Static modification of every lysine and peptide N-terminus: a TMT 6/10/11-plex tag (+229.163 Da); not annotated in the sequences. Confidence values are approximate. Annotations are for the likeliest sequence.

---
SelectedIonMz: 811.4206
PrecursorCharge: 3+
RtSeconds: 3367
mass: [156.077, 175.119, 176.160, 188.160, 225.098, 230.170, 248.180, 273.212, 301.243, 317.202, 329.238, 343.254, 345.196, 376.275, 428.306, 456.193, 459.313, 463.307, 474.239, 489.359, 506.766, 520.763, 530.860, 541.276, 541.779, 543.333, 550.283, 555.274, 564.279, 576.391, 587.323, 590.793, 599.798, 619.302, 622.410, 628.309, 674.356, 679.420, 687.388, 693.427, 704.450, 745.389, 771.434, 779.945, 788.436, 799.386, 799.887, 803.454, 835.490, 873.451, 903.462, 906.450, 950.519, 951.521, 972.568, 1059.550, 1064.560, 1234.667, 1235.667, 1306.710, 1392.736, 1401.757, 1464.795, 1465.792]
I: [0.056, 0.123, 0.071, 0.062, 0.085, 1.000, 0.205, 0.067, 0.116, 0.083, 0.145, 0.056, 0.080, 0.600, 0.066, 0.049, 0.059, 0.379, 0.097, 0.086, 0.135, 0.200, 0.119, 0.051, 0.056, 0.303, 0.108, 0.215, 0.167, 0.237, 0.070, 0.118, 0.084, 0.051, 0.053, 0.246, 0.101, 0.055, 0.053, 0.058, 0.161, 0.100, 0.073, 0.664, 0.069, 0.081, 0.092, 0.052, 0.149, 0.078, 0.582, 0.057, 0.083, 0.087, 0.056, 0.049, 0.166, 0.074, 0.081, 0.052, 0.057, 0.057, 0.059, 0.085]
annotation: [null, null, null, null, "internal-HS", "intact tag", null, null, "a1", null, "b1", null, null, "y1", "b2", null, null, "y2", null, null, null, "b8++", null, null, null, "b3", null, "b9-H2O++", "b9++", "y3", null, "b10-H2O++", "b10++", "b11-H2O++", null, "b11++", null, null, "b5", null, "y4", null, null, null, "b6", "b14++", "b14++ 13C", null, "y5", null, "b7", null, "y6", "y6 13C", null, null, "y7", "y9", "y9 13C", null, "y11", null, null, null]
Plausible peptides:
* VVDSGTDHSAGINDMQLSK - 0.99
PTMs: only the fixed ones
Monoisotopic mass: 2431.2419 Da
Mass error: -0.8 ppm
Intensity explained: 64%
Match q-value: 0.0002
Source protein: Eukaryotic translation initiation factor 3 subunit I (eIF3i, O02195)
Order not fixed by the main ion series: S4-G5

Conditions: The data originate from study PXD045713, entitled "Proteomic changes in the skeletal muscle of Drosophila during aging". This one is from Drosophila melanogaster. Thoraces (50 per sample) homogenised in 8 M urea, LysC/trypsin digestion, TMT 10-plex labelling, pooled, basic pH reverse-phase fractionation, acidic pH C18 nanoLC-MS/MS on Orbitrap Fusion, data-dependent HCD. Conditions of this sample: run type: fraction series; strain: w1118; material: thorax (skeletal muscle), male; mixed conditions: age 1 week and 8 weeks; fraction: 12. Proteolytic enzyme: trypsin. Acquisition details: instrument Orbitrap Fusion, fragmentation HCD.